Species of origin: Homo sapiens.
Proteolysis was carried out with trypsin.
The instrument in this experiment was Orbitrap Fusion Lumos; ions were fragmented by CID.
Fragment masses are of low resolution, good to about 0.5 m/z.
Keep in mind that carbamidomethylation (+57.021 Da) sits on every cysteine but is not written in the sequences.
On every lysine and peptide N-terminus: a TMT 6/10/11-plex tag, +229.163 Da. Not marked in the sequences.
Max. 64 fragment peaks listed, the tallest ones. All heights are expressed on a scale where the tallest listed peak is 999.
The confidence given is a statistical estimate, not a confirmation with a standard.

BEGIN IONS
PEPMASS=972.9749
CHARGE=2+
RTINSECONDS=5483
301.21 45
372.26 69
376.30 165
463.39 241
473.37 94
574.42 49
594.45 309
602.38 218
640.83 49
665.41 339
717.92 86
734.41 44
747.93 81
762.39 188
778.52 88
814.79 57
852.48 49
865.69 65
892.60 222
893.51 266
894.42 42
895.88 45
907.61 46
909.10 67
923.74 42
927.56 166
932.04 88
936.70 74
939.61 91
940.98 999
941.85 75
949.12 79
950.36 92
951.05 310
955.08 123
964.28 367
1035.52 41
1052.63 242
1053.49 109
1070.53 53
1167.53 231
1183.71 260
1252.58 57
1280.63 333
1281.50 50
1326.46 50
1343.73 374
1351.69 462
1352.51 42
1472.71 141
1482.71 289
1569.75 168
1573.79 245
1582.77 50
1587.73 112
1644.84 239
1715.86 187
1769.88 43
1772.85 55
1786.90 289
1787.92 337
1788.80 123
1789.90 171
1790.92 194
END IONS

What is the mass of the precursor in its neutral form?
Evaluating 2 × (m/z − 1.00728) gives 1943.935 Da.

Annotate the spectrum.
376.30  y1 +K
463.39  y2 +S
594.45  y3 +M
665.41  y4 +A
778.52  y5 +L
892.60  y6 +N
1052.63  y7 +C
1183.71  y8 +M
1343.73  y9 +C
1472.71  y10 +E
1573.79  y11 +T
1644.84  y12 +A
301.21  b1 +A
372.26  b2 +A
473.37  b3 +T
602.38  b4 +E
762.39  b5 +C
893.51  b6 +M
1167.53  b8 +CN
1280.63  b9 +L
1351.69  b10 +A
1482.71  b11 +M
1569.75  b12 +S
574.42  a4
734.41  a5
1252.58  a9
964.28  p-H2O++
894.42  b6 isotope
1281.50  b9 isotope
1352.51  b10 isotope

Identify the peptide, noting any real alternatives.
AATECMCNLAMSK (secure, 99%)

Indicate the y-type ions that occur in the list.
y1, y2, y3, y4, y5, y6, y7, y8, y9, y10, y11 and y12.

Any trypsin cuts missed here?
No, none.